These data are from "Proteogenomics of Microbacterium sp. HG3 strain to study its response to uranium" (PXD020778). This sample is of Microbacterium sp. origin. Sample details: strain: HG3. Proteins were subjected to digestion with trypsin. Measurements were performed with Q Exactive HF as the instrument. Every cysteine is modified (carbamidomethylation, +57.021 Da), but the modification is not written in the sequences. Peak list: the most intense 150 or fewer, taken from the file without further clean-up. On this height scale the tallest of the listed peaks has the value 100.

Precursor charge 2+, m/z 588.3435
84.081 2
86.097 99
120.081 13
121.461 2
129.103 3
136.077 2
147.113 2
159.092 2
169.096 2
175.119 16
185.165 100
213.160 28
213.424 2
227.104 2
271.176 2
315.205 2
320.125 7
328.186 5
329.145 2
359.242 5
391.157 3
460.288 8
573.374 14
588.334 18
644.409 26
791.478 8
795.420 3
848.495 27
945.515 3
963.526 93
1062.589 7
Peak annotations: y1 +R = 175.12; y3 +AL = 359.24; y4 +T = 460.29; y5 +L = 573.37; y6 +A = 644.41; y7 +F = 791.48; y8 +G = 848.50; y9 +D = 963.53; y10 +V = 1062.59; b2 +LV = 213.16; b3 +D = 328.19; y2-NH3 = 271.18; y9-H2O = 945.52; a2 = 185.17; internal-DGF = 320.13; imm L/I = 86.10; imm F = 120.08
Likeliest peptide: LVDGFALTALR
Confidence in the match: 0.99
Next best: none
PTMs: none | Error: +1.2 ppm | Intensity explained: 91% | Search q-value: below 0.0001 | Measured neutral mass: 1174.672 Da | Residues the ladder does not order: A9-L10